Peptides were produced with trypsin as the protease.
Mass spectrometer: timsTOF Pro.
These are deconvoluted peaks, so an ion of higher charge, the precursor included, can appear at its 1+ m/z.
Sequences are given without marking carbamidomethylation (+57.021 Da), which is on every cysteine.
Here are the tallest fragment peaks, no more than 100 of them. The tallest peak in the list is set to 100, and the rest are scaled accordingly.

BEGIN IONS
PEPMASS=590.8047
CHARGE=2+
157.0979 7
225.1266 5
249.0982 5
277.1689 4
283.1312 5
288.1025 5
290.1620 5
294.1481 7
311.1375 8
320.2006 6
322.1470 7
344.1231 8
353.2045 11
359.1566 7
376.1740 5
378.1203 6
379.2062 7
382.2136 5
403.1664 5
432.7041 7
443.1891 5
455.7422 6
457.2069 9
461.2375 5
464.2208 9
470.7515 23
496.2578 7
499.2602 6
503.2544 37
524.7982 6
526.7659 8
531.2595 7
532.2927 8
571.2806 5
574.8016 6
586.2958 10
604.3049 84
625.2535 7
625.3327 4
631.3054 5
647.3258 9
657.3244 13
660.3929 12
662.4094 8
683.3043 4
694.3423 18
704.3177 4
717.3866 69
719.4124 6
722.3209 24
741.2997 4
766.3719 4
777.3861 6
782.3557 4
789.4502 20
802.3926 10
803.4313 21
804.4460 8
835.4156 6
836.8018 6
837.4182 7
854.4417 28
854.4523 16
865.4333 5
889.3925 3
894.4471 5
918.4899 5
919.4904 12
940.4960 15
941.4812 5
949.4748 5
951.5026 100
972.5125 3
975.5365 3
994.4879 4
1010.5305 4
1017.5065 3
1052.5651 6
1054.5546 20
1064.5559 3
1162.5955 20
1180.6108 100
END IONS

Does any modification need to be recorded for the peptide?
The answer is no.

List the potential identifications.
GATPHITAAEGR (confidence 99%)

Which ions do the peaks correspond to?
294.1481 [y6-NH3²⁺]; 464.2208 [b5]; 503.2544 [y5]; 586.2958 [y6-H2O]; 604.3049 [y6]; 717.3866 [y7]; 837.4182 [y8-NH3]; 854.4523 [y8]; 949.4748 [b10]; 951.5026 [y9]; 1052.5651 [y10]; 1180.6108 [prec]

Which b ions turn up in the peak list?
b5 and b10.